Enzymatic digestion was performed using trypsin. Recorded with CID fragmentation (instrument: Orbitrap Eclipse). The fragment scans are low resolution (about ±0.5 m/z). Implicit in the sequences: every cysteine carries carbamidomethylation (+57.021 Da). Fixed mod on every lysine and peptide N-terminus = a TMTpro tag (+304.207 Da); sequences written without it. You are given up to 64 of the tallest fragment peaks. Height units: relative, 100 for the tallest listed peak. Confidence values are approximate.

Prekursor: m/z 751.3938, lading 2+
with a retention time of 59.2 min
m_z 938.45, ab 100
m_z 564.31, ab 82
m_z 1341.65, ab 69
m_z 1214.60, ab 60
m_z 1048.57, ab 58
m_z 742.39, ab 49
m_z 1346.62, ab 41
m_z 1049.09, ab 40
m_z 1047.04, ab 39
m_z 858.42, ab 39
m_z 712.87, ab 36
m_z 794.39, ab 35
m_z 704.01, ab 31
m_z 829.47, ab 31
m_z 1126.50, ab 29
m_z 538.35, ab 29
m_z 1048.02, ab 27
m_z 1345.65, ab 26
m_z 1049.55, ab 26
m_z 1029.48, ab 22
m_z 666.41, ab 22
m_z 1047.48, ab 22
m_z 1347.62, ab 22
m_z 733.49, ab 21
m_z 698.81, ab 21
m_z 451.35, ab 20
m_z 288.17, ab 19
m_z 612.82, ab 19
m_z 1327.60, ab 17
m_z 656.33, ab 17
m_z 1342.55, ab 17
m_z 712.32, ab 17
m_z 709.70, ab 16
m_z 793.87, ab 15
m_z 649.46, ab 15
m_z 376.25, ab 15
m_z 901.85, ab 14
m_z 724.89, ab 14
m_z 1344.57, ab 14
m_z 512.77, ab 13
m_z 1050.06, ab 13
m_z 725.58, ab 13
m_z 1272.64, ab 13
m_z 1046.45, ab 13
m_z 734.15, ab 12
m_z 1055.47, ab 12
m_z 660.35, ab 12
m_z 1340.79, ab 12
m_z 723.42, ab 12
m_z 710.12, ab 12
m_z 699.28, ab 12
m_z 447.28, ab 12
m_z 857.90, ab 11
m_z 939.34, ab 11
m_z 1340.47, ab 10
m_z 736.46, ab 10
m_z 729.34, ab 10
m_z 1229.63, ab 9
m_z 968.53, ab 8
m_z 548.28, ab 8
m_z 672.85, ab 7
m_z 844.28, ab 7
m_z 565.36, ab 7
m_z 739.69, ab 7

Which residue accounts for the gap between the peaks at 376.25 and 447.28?
The interval measures 71.03 and matches alanine (A), residue mass 71.04.

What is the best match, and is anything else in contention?
#1 AASTTSDFELR (99%)

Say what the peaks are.
- y2, 288.17
- y4, 564.31
- y8, 968.53
- y9, 1055.47
- y10, 1126.50
- b1, 376.25
- b2, 447.28
- b5, 736.46
- b7, 938.45
- b9, 1214.60
- b10, 1327.60
- precursor-H2O 2+, 742.39
- y4 13C, 565.36
- b7 13C, 939.34

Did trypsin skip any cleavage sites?
Zero.

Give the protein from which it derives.
Transcriptional regulator, ArsR family (KY5_0481c, A0A291Q1A0), residues 149 to 159.